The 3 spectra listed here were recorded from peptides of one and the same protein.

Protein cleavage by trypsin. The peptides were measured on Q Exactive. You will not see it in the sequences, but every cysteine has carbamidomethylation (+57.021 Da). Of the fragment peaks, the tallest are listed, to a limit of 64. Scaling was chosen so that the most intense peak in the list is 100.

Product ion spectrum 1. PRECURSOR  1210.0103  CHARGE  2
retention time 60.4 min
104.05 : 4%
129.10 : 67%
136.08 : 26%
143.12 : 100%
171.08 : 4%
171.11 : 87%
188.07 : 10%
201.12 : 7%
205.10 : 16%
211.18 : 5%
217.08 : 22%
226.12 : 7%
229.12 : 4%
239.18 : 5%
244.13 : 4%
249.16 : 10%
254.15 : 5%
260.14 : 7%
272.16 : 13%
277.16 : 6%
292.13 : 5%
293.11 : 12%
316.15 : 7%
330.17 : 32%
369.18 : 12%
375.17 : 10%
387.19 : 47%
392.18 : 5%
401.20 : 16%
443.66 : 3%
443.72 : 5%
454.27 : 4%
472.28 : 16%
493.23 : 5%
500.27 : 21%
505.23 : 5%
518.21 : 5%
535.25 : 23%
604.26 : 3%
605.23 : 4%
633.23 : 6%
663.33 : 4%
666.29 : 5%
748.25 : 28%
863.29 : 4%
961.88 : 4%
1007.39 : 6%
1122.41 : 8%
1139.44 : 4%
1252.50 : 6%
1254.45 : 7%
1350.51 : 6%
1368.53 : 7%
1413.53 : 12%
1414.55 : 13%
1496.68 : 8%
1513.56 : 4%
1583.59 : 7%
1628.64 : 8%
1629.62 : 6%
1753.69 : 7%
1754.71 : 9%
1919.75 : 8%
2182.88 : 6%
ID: AVTDLYEVDMRDDDDMKDSW
Confidence: very high, 99%
Assigned peaks:
| m/z | ion |
|---|---|
| 104.05 | immonium M |
| 136.08 | immonium Y |
| 143.12 | a2+ |
| 171.11 | b2+ |
| 201.12 | internal-VT |
| 205.10 | y1+ |
| 217.08 | internal-TD |
| 229.12 | internal-DL |
| 244.13 | internal-KD |
| 249.16 | internal-LY-CO |
| 254.15 | b3-H2O+ |
| 260.14 | internal-MK |
| 272.16 | b3+ |
| 277.16 | internal-LY |
| 292.13 | y2+ |
| 293.11 | internal-YE |
| 316.15 | internal-VTD |
| 330.17 | internal-TDL |
| 369.18 | b4-H2O+ |
| 375.17 | internal-DMK |
| 387.19 | b4+ |
| 392.18 | internal-DLY |
| 472.28 | a5+ |
| 493.23 | internal-TDLY |
| 500.27 | b5+ |
| 535.25 | y4+ |
| 633.23 | y10-NH3++ |
| 663.33 | b6+ |
| 666.29 | y5+ |
| 1413.53 | y11+ |
| 1753.69 | b15+ |
| 1754.71 | b15+ M+1 |
| 1919.75 | y15+ |

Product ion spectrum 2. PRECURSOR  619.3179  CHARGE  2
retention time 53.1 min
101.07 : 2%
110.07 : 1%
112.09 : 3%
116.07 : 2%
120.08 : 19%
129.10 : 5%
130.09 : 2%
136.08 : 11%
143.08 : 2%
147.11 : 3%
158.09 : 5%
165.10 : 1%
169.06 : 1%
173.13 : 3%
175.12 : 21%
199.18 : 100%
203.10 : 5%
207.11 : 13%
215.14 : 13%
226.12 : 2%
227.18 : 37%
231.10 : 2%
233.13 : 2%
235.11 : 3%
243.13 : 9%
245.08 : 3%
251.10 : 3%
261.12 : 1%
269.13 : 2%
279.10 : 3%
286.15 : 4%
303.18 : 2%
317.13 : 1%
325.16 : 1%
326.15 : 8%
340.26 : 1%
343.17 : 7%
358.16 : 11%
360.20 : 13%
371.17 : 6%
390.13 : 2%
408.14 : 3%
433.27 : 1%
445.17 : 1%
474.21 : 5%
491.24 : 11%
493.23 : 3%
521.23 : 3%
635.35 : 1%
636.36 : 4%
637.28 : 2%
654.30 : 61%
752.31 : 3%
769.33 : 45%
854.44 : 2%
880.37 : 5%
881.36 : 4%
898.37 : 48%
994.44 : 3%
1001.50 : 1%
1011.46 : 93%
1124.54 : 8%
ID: LILEDYMGQR
Confidence: very high, 99%
Assigned peaks:
| m/z | ion |
|---|---|
| 101.07 | immonium Q |
| 112.09 | immonium R-NH3 |
| 136.08 | immonium Y |
| 158.09 | y1-NH3+ |
| 175.12 | y1+ |
| 199.18 | a2+ |
| 215.14 | internal-LE-CO |
| 227.18 | b2+ |
| 243.13 | internal-LE |
| 245.08 | internal-ED |
| 251.10 | internal-DY-CO |
| 279.10 | internal-DY |
| 286.15 | y2-NH3+ |
| 303.18 | y2+ |
| 317.13 | internal-MGQ |
| 340.26 | b3+ |
| 343.17 | y3-NH3+ |
| 358.16 | internal-LED |
| 360.20 | y3+ |
| 390.13 | internal-EDY-H2O |
| 408.14 | internal-EDY |
| 474.21 | y4-NH3+ |
| 491.24 | y4+ |
| 521.23 | internal-LEDY |
| 637.28 | y5-NH3+ |
| 654.30 | y5+ |
| 752.31 | y6-NH3+ |
| 769.33 | y6+ |
| 880.37 | y7-H2O+ |
| 898.37 | y7+ |
| 994.44 | y8-NH3+ |
| 1011.46 | y8+ |
| 1124.54 | y9+ |

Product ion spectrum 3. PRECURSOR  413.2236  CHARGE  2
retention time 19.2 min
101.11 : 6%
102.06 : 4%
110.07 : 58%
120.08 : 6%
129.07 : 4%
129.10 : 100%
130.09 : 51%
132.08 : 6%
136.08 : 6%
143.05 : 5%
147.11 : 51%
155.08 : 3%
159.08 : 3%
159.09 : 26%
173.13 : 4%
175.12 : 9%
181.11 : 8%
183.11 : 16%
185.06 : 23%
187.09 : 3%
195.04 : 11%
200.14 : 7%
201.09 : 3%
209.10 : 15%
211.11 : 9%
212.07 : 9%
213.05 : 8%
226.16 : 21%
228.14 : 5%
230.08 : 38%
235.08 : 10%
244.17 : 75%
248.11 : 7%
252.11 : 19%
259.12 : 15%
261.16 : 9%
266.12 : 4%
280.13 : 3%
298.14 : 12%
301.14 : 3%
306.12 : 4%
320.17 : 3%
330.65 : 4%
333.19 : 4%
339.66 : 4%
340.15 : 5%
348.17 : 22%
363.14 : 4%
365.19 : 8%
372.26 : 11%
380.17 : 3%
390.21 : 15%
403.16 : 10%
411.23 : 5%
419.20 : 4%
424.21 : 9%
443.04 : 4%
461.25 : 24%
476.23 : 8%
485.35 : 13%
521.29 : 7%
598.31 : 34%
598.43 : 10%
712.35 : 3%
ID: LNHAGWK
Confidence: very high, 99%
Assigned peaks:
| m/z | ion |
|---|---|
| 101.11 | immonium K |
| 110.07 | immonium H |
| 129.10 | y1-H2O+ |
| 130.09 | y1-NH3+ |
| 147.11 | y1+ |
| 159.09 | immonium W |
| 200.14 | a2+ |
| 211.11 | b2-NH3+ |
| 228.14 | b2+ |
| 266.12 | internal-HAG |
| 333.19 | y2+ |
| 348.17 | b3-NH3+ |
| 365.19 | b3+ |
| 380.17 | internal-NHAG |
| 390.21 | y3+ |
| 419.20 | b4-NH3+ |
| 461.25 | y4+ |
| 476.23 | b5-NH3+ |
| 598.31 | y5+ |
| 712.35 | y6+ |

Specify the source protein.
Flagellar filament outer layer protein FlaA (HMPREF9195_00015, A0AA87NS52, Treponema medium).

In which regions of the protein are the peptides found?
LILEDYMGQR (148-157), LNHAGWK (165-171), AVTDLYEVDMRDDDDMKDSW (227-246).

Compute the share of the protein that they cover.
15%, that is 37 of 246 residues.